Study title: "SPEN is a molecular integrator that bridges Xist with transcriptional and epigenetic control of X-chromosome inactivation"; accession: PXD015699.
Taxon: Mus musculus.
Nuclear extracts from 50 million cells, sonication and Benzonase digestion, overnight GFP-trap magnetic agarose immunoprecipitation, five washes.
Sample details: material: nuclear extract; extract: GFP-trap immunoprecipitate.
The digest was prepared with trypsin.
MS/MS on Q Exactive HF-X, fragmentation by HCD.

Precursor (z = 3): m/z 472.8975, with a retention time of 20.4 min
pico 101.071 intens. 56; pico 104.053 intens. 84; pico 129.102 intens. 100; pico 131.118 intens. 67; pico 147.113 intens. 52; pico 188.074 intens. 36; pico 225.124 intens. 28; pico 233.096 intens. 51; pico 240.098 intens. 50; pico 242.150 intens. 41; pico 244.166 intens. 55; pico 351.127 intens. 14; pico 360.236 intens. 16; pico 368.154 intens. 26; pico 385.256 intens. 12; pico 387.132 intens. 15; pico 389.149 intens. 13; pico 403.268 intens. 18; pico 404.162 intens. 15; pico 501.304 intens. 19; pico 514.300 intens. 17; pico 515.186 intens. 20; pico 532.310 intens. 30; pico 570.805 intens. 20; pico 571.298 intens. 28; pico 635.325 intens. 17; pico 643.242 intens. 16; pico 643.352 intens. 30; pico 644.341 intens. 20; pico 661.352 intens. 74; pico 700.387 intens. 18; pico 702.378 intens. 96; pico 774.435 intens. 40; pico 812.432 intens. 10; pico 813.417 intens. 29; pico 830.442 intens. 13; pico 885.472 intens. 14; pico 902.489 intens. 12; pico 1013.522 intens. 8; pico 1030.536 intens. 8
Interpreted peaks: 147.113 -> y1, 403.268 -> y3, 532.310 -> y4, 661.352 -> y5, 774.435 -> y6, 902.489 -> y7, 1030.536 -> y8, 635.325 -> y10++, 387.132 -> b3, 515.186 -> b4, 643.242 -> b5, 129.102 -> y1-H2O, 385.256 -> y3-H2O, 514.300 -> y4-H2O, 643.352 -> y5-H2O, 885.472 -> y7-NH3, 1013.522 -> y8-NH3, 570.805 -> y9-H2O++, 571.298 -> y9-NH3++, 368.154 -> internal E(-18.01)QQ, 101.071 -> imm(Q), 104.053 -> imm(M)
Possible peptides:
1. M(+15.99)E(-18.01)QQQLEEQKK (confidence 75%)